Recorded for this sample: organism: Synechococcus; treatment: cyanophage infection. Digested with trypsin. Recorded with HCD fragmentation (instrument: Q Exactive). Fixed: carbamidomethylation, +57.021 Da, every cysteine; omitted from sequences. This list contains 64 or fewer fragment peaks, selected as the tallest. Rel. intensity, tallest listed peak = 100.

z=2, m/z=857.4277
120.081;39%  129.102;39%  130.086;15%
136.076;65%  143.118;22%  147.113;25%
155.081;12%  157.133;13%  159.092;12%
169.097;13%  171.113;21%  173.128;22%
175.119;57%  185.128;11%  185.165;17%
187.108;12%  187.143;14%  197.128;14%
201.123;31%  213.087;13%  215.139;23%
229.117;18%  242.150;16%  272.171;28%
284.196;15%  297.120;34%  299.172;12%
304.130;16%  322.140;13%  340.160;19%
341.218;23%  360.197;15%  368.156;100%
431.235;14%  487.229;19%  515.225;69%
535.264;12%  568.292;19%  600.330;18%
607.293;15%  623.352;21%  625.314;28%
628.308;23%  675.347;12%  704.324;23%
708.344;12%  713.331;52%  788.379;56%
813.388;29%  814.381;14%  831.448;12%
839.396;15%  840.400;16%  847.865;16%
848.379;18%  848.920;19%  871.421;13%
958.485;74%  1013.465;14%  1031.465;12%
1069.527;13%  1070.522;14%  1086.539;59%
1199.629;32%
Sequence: [-17.0265]-QNAAFLQGIYGHAGQR (99%)
Elemental formula: C76H112N24O22 | Error: +1.5 ppm | Matched intensity: 55% | Bonds covered: 12 of 15 | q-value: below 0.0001 | Order not shown by the fragments: Q1-A3, G14-Q15
Marked peaks:
368.156  b4
958.485  y9
515.225  b5
136.076  Y immonium
1086.539  y10
175.119  y1
788.379  y7
120.081  F immonium
297.120  b3
1199.629  y11
813.388  b8
625.314  y6
628.308  b6
143.118  internal GI-CO
171.113  internal GI
848.920  parent-NH3^2+
340.160  a4
487.229  a5
568.292  y5
242.150  internal LQ
360.197  y3
431.235  y4
299.172  internal LQG
535.264  y10-NH3^2+